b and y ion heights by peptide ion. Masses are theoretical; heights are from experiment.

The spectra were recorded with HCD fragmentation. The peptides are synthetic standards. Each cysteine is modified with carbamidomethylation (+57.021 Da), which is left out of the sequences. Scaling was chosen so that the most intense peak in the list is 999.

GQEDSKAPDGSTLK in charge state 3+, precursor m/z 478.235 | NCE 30
147.113   214 = y(1)
186.087   695 = b(2)
260.197   64 = y(2)
315.130   72 = b(3)
359.193   465 = y(7)²⁺
361.245   27 = y(3)
394.711   99 = y(8)²⁺
458.759   106 = y(9)²⁺
502.275   414 = y(10)²⁺
505.298   304 = y(5)
517.189   39 = b(5)
559.788   327 = y(11)²⁺
620.325   219 = y(6)
624.309   915 = y(12)²⁺
645.284   71 = b(6)
716.321   51 = b(7)
717.378   999 = y(7)
788.415   460 = y(8)
916.510   46 = y(9)

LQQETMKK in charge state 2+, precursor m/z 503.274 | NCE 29
147.113   148 = y(1)
242.150   651 = b(2)
446.731   166 = y(7)²⁺
636.339   172 = y(5)
764.397   999 = y(6)
892.456   130 = y(7)

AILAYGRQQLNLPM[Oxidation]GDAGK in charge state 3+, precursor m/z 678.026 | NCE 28
147.113   295 = y(1)
185.128   577 = b(2)
204.134   48 = y(2)
275.171   127 = y(3)
298.213   369 = b(3)
346.158   232 = y(7)²⁺
369.250   163 = b(4)
447.220   57 = y(5)
501.280   60 = b(9)²⁺
614.844   72 = b(11)²⁺
671.385   148 = b(12)²⁺
691.308   755 = y(7)
722.372   57 = y(13)²⁺
750.883   444 = y(14)²⁺
804.392   95 = y(8)
832.415   693 = y(15)²⁺
867.933   916 = y(16)²⁺
918.435   156 = y(9)
924.475   999 = y(17)²⁺
1341.764   65 = b(12)

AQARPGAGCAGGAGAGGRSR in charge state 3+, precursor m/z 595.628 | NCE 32
175.119   156 = y(1)
200.103   210 = b(2)
330.680   148 = y(7)²⁺
427.241   292 = b(4)
435.206   150 = b(9)²⁺
458.739   133 = y(11)²⁺
499.235   122 = b(11)²⁺
527.746   137 = b(12)²⁺
532.295   121 = y(5)
563.265   163 = b(13)²⁺
567.265   95 = y(13)²⁺
591.775   102 = b(14)²⁺
631.294   117 = y(15)²⁺
660.354   170 = y(7)
679.821   999 = y(16)²⁺
709.374   86 = b(8)
805.882   157 = b(19)²⁺
869.405   146 = b(9)
997.463   104 = b(11)

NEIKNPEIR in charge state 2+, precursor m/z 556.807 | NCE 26
175.119   134 = y(1)
244.093   829 = b(2)
288.203   564 = y(2)
357.177   460 = b(3)
378.722   117 = y(6)²⁺
435.264   633 = y(7)²⁺
499.785   86 = y(8)²⁺
514.298   619 = y(4)
599.315   247 = b(5)
628.341   973 = y(5)
756.436   999 = y(6)
825.410   238 = b(7)
869.520   543 = y(7)

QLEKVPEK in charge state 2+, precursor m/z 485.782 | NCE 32
147.113   945 = y(1)
242.150   65 = b(2)
276.155   114 = y(2)
373.208   999 = y(3)
472.277   211 = y(4)
598.356   25 = b(5)
600.372   72 = y(5)
729.414   257 = y(6)
824.451   36 = b(7)
842.498   59 = y(7)

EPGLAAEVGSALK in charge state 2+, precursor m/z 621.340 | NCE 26
147.113   53 = y(1)
227.103   17 = b(2)
260.197   38 = y(2)
284.124   17 = b(3)
331.234   36 = y(3)
352.203   69 = y(7)²⁺
387.721   4 = y(8)²⁺
397.208   34 = b(4)
418.266   38 = y(4)
423.240   24 = y(9)²⁺
468.245   31 = b(5)
475.287   209 = y(5)
479.782   12 = y(10)²⁺
508.293   20 = y(11)²⁺
539.282   18 = b(6)
556.819   129 = y(12)²⁺
574.356   213 = y(6)
668.325   7 = b(7)
703.398   361 = y(7)
767.393   8 = b(8)
774.436   999 = y(8)
824.415   2 = b(9)
845.473   852 = y(9)
958.557   20 = y(10)
982.484   4 = b(11)
1015.578   98 = y(11)
1095.568   4 = b(12)
1112.631   1 = y(12)

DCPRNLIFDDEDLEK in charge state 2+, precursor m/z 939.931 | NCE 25
147.113   138 = y(1)
276.065   31 = b(2)
276.155   129 = y(2)
389.239   155 = y(3)
504.266   61 = y(4)
529.219   17 = b(4)
633.309   146 = y(5)
688.301   21 = b(11)²⁺
745.814   52 = b(12)²⁺
748.336   121 = y(6)
756.346   31 = b(6)
802.402   113 = y(13)²⁺
863.363   40 = y(7)
866.878   51 = b(14)²⁺
869.430   149 = b(7)
882.417   999 = y(14)²⁺
1010.431   89 = y(8)
1016.498   78 = b(8)
1123.515   30 = y(9)
1131.525   162 = b(9)
1246.552   120 = b(10)
1350.642   15 = y(11)
1375.595   60 = b(11)
1490.622   165 = b(12)
1603.706   99 = b(13)
1732.748   116 = b(14)

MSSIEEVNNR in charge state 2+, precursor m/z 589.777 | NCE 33
175.119   719 = y(1)
219.080   198 = b(2)
306.112   95 = b(3)
403.205   252 = y(3)
437.225   100 = y(7)²⁺
502.273   372 = y(4)
631.316   605 = y(5)
760.358   999 = y(6)
873.442   246 = y(7)
960.474   460 = y(8)
1047.506   329 = y(9)

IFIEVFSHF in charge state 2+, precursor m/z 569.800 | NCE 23
166.086   111 = y(1)
261.160   631 = b(2)
303.145   34 = y(2)
374.244   102 = b(3)
390.177   30 = y(3)
439.724   118 = y(7)²⁺
487.261   62 = b(8)²⁺
503.286   81 = b(4)
513.258   50 = y(8)²⁺
537.246   162 = y(4)
602.355   57 = b(5)
636.314   212 = y(5)
749.423   18 = b(6)
765.357   413 = y(6)
878.441   999 = y(7)
1025.509   196 = y(8)

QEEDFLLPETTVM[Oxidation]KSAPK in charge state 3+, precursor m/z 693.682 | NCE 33
147.113   182 = y(1)
244.166   415 = y(2)
258.108   126 = b(2)
315.203   56 = y(3)
387.151   31 = b(3)
402.235   65 = y(4)
439.244   65 = y(8)²⁺
489.768   90 = y(9)²⁺
530.330   76 = y(5)
554.289   76 = y(10)²⁺
602.816   999 = y(11)²⁺
649.246   48 = b(5)
659.358   222 = y(12)²⁺
677.365   124 = y(6)
762.330   69 = b(6)
776.433   78 = y(7)
875.415   51 = b(7)
877.481   103 = y(8)
911.469   100 = y(16)²⁺
978.529   425 = y(9)
1107.571   96 = y(10)
1204.624   449 = y(11)

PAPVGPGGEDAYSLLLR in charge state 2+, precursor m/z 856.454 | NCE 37
169.097   586 = b(2)
175.119   228 = y(1)
266.150   217 = b(3)
288.203   85 = y(2)
365.218   55 = b(4)
401.287   100 = y(3)
422.240   61 = b(5)
514.371   69 = y(4)
601.403   222 = y(5)
645.838   332 = y(12)²⁺
674.349   202 = y(13)²⁺
723.883   22 = y(14)²⁺
764.466   244 = y(6)
772.409   105 = y(15)²⁺
807.928   28 = y(16)²⁺
835.504   638 = y(7)
950.531   374 = y(8)
1079.573   140 = y(9)
1136.595   257 = y(10)
1193.616   482 = y(11)
1290.669   643 = y(12)
1347.690   999 = y(13)
1446.759   185 = y(14)
1543.812   96 = y(15)
1614.849   10 = y(16)